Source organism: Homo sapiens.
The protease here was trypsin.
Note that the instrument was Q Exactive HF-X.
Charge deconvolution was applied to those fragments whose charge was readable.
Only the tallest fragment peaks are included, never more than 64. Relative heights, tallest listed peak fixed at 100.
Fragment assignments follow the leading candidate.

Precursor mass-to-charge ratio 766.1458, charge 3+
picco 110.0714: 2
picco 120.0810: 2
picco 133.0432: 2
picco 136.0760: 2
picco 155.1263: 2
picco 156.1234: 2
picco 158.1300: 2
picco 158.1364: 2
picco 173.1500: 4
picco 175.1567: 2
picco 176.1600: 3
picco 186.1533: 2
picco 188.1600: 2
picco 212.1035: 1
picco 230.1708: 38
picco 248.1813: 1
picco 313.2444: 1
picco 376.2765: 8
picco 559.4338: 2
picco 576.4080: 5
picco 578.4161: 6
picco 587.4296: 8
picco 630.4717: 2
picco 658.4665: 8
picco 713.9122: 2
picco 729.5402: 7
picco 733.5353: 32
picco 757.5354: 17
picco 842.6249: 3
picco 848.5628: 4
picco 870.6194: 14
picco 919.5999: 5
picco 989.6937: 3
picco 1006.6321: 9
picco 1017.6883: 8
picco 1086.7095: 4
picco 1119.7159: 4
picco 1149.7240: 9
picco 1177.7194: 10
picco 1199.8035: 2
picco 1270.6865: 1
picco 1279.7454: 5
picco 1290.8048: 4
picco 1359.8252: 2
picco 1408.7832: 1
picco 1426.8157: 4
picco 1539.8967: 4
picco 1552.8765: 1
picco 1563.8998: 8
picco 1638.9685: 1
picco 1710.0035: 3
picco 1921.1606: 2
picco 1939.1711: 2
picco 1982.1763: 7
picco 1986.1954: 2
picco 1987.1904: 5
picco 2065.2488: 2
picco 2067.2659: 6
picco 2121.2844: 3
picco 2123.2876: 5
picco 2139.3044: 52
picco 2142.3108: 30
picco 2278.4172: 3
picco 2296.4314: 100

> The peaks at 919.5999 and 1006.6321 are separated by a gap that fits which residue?
The residue matching the gap of 87.0322 is serine (S), residue mass 87.0320.

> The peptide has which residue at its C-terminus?
That is lysine (K).

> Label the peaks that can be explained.
imm. F 120.08; imm. C(cam) 133.04; intact tag 230.17; y1 376.28; a1 559.43; b1 587.43; a2 630.47; b2 658.47; y8^2 713.91; a3 729.54; y2 733.54; b3 757.54; a4 842.62; y3 848.56; b4 870.62; y4 919.60; a5 989.69; y5 1006.63; b5 1017.69; y6 1119.72; a6 1149.72; b6 1177.72; y7 1279.75; b7 1290.80; b8-H2O 1359.83; y8 1426.82; y9 1539.90; b10 1563.90; y10 1638.97; y11 1710.00; b11 1921.16; parent 2296.43

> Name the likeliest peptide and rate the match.
[+229.1629]-K[+229.1629]AVIFC[+57.0215]LSADK[+229.1629]K[+229.1629]
Confidence: 0.99

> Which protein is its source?
Destrin (DSTN, P60981), residues 34 to 45.

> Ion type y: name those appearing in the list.
y1, y2, y3, y4, y5, y6, y7, y8, y9, y10 and y11.